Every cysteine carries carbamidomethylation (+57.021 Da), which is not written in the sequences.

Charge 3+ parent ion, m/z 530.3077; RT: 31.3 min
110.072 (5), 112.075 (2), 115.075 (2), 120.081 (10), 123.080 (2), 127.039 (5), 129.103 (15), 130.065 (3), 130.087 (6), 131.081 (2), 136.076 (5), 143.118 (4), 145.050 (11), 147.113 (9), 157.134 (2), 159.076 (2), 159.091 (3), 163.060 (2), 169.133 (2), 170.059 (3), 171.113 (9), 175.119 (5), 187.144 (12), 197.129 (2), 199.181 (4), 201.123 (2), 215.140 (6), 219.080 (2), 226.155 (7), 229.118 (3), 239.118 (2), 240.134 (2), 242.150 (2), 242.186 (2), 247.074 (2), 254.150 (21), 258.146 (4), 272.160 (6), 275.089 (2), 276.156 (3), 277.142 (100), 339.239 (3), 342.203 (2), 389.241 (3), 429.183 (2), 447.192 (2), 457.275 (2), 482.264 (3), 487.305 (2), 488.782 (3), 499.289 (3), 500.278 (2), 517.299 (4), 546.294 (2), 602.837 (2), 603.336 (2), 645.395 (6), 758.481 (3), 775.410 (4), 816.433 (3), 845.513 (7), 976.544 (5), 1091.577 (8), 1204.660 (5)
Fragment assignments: y1 +K at 147.11 | y2 +E at 276.16 | y3 +L at 389.24 | y4 +Q at 517.30 | y5 +K at 645.40 | y6 +L at 758.48 | y7 +S at 845.51 | y8 +M at 976.54 | y8²⁺ at 488.78 | y9 +D at 1091.58 | y9²⁺ at 546.29 | y10 +L at 1204.66 | y10²⁺ at 602.84 | b2 +IG at 171.11 | b3 +T at 272.16 | y1-H2O at 129.10 | y1-NH3 at 130.09 | y2-H2O at 258.15 | y4-H2O at 499.29 | y4-NH3 at 500.28 | b3-H2O at 254.15 | a2 at 143.12 | internal LLD at 342.20 | internal LDMS at 447.19 | internal SLKQ at 457.28 | y10²⁺+i at 603.34
ID: IGTLLDMSLKQLEK (confident, 99%)
Theoretical neutral mass: 1587.8906 Da | Cleavages seen: 12 of 13 | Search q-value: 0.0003 | From protein: DNA-directed RNA polymerase subunit beta' (rpoC, A0A0K2G9J9) | Location: 124-137

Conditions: The sample derives from Nitrospira moscoviensis. Experimental condition: strain: M-1; genome: NZ_CP011801.1; material: cells; medium: NOB mineral salts medium with nitrite; setting: membrane bioreactor, steady state; extract: membrane protein fraction (DDM solubilised). Cleaved with trypsin. Instrument | Q Exactive.